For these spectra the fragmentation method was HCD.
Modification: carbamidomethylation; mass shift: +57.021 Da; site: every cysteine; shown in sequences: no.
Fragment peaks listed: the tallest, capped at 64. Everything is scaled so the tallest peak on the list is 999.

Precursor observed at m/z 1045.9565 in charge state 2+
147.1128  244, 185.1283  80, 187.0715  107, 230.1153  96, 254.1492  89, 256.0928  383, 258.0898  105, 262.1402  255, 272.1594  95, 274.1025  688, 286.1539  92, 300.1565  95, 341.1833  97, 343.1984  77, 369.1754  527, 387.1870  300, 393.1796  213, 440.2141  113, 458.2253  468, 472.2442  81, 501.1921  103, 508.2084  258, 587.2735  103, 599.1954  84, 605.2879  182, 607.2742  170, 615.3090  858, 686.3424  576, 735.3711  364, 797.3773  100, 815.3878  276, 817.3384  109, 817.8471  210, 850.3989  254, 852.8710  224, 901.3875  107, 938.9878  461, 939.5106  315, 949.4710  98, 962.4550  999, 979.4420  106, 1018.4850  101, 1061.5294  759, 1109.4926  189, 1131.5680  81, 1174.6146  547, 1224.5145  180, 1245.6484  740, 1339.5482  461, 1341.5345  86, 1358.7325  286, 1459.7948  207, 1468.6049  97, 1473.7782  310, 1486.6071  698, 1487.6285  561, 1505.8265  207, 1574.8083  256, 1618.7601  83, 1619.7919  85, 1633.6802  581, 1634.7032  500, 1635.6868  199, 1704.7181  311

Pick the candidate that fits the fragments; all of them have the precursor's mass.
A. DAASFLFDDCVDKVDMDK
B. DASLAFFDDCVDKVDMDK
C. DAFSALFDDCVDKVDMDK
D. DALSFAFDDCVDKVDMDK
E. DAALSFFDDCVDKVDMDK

Selected: B, DASLAFFDDCVDKVDMDK.

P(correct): 0.99
Fragment matches: [(147.1128, "y1"), (262.1402, "y2"), (393.1796, "y3"), (508.2084, "y4"), (607.2742, "y5"), (735.3711, "y6"), (850.3989, "y7"), (949.4710, "y8"), (1109.4926, "y9"), (1224.5145, "y10"), (1339.5482, "y11"), (1486.6071, "y12"), (1633.6802, "y13"), (817.3384, "y13 2+"), (1704.7181, "y14"), (852.8710, "y14 2+"), (187.0715, "b2"), (274.1025, "b3"), (387.1870, "b4"), (458.2253, "b5"), (605.2879, "b6"), (1468.6049, "y12-H2O"), (979.4420, "y17-H2O 2+"), (256.0928, "b3-H2O"), (369.1754, "b4-H2O"), (440.2141, "b5-H2O"), (587.2735, "b6-H2O"), (185.1283, "int. LA"), (254.1492, "int. ASL-H2O"), (272.1594, "int. ASL"), (343.1984, "int. VDK"), (817.8471, "y13 2+ isotope")]